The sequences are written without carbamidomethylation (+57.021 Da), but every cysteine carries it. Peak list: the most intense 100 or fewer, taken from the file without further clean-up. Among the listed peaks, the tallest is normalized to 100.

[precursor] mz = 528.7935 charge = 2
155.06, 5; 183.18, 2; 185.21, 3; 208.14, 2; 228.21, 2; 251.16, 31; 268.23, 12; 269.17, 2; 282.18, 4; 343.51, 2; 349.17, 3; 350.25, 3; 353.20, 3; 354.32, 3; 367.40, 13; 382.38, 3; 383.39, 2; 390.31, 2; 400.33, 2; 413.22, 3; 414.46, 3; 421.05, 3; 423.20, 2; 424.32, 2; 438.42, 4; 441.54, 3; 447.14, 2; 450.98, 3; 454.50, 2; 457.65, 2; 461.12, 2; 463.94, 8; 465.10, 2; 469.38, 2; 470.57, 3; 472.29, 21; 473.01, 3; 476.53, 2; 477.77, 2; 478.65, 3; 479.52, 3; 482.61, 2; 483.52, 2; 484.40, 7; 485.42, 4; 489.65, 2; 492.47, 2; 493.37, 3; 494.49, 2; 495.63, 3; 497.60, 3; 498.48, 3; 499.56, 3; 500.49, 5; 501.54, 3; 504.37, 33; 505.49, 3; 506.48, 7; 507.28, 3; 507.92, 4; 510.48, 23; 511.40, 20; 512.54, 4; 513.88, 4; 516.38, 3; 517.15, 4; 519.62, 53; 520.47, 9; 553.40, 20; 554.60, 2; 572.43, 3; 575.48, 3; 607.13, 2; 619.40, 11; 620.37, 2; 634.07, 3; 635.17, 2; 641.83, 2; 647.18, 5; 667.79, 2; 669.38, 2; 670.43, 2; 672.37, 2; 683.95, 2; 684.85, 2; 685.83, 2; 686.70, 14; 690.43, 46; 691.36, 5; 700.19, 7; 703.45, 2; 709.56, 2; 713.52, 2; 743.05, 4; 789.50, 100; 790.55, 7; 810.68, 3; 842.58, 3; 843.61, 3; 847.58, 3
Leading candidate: (+26.02)-LKVADNSGAR
Confidence in the match: 45%
Other candidates: something else (prob. 55%)
Precursor neutral mass: 1055.572 Da
Peak assignments: 504.37: y5; 619.40: y6; 690.43: y7; 789.50: y8; 268.23: b2; 367.40: b3; 438.42: b4; 553.40: b5; 228.21: y2-H2O; 672.37: y7-H2O; 519.62: precursor-H2O^2+; 505.49: y5 isotope; 554.60: b5 isotope; 620.37: y6 isotope; 691.36: y7 isotope; 790.55: y8 isotope

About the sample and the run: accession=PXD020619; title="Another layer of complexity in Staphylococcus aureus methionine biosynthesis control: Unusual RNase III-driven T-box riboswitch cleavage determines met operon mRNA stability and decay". The sample originates from Staphylococcus aureus subsp. aureus str. Newman. The proteins had been digested by trypsin. Fragment ions were generated by CID. MS2 resolution: low (0.5 m/z tolerance).